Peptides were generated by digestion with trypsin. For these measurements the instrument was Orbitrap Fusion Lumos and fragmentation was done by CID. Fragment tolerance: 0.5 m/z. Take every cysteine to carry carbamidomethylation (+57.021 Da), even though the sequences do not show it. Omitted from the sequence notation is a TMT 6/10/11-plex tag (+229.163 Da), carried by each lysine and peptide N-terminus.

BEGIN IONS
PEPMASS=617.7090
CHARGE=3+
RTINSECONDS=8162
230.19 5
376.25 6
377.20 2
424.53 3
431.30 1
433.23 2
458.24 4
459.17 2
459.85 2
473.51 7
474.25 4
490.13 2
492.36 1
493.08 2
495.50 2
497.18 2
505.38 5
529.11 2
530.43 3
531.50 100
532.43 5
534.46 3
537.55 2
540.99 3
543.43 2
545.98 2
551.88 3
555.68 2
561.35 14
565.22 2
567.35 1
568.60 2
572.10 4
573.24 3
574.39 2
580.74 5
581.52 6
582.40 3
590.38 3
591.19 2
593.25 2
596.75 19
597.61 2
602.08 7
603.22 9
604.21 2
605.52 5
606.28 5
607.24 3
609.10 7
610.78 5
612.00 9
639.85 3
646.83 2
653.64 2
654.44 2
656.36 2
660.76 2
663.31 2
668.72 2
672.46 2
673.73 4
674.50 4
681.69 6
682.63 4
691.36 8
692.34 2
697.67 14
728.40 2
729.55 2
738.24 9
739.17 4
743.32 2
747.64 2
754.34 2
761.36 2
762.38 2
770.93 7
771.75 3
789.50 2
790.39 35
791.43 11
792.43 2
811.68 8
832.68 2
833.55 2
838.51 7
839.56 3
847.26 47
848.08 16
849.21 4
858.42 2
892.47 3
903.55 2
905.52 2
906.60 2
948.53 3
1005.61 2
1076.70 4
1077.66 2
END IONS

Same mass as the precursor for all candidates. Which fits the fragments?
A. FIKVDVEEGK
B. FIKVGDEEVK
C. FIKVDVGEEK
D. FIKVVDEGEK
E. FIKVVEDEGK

The answer is C, FIKVDVGEEK.

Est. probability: 99%
Explained peaks: 376.25 = y1; 505.38 = y2; 691.36 = y4; 790.39 = y5; 905.52 = y6; 531.50 = b5^2; 738.24 = y9^2 or b9^2; 612.00 = precursor-18^3; 692.34 = y4 M+1; 791.43 = y5 M+1; 906.60 = y6 M+1